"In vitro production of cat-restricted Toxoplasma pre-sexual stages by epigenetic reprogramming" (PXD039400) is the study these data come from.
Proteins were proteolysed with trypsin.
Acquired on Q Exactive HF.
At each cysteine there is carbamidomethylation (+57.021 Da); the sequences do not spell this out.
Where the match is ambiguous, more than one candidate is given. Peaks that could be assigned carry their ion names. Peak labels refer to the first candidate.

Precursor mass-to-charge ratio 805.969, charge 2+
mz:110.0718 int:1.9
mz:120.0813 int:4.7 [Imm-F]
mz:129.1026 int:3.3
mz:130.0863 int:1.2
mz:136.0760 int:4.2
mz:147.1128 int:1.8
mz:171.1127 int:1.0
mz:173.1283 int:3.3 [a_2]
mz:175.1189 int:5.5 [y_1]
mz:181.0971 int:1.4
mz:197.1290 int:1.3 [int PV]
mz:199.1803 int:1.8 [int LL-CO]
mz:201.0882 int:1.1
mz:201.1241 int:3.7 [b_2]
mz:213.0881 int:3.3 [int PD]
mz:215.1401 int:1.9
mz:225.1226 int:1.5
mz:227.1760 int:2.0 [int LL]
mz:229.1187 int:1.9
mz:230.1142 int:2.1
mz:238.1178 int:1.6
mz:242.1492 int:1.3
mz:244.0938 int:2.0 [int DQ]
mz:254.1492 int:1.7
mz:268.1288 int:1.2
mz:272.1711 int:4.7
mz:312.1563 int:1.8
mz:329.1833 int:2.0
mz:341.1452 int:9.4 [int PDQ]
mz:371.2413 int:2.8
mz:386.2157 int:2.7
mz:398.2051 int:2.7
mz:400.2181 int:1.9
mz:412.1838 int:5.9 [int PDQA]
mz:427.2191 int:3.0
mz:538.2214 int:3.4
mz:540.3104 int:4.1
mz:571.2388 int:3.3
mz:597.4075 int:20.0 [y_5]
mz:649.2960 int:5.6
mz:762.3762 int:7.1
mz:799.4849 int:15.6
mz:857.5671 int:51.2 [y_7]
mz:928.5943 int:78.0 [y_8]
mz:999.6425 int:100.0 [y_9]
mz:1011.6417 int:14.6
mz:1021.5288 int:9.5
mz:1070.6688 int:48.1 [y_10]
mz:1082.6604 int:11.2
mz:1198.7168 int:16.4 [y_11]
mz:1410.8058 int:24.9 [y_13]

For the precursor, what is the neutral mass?
It comes to 1609.923 Da, via (m/z − 1.00728) × 2.

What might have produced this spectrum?
1. SLPDQAAAFLPVLLR | 0.99

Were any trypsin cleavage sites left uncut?
None present.

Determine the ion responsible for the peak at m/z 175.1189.
The peak at m/z 175.1189 is the ion y_1, which here means the last residue (R), charge 1+.

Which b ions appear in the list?
b2.

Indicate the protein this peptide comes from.
Dopey, N-terminal domain-containing protein (BN1205_031630, A0A0F7V726, Toxoplasma gondii), residues 1658 to 1672 (other genes whose proteins hold it: 1).